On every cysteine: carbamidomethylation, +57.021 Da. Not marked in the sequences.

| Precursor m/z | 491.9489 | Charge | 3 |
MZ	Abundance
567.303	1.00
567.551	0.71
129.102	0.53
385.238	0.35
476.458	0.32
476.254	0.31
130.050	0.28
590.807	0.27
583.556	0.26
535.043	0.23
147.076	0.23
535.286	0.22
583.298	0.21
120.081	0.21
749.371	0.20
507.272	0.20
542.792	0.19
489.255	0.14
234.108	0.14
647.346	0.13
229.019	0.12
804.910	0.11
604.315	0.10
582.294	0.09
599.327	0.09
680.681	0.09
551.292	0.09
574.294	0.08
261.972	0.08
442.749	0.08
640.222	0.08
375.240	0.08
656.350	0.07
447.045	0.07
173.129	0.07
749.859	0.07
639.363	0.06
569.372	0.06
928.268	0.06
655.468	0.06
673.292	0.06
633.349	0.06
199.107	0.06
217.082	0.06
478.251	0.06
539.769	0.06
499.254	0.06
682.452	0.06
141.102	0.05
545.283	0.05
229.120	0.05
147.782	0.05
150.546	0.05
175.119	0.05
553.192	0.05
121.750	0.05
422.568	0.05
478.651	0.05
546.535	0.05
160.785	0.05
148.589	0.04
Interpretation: KLVEVIKTPMTSQ (confidence 0.90)
Mods: none | Elemental formula: C65H116N16O20S | Error: -1.6 ppm | Matched intensity: 21% | From protein: Hydroxyacyl-coenzyme A dehydrogenase, mitochondrial (HADH, Q16836) | Location: 179-191 | Species: Homo sapiens | Neutral mass: 1472.825 Da | Residues the ladder does not order: K1-V3, E4-V5, K7-T11
Assignments: y1-NH3 (130.050), y1 (147.076), y2-NH3 (217.082), y2 (234.108), y10++ (567.303), b5 (569.372), b6 (682.452)

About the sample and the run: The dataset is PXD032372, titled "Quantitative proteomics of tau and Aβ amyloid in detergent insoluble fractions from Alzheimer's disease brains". The biological source of the sample is Homo sapiens. The sample: material: frontal cortex; clinical group: Alzheimer's disease. The proteins underwent Lys-N digestion. Acquisition details: instrument Orbitrap Eclipse, fragmentation HCD.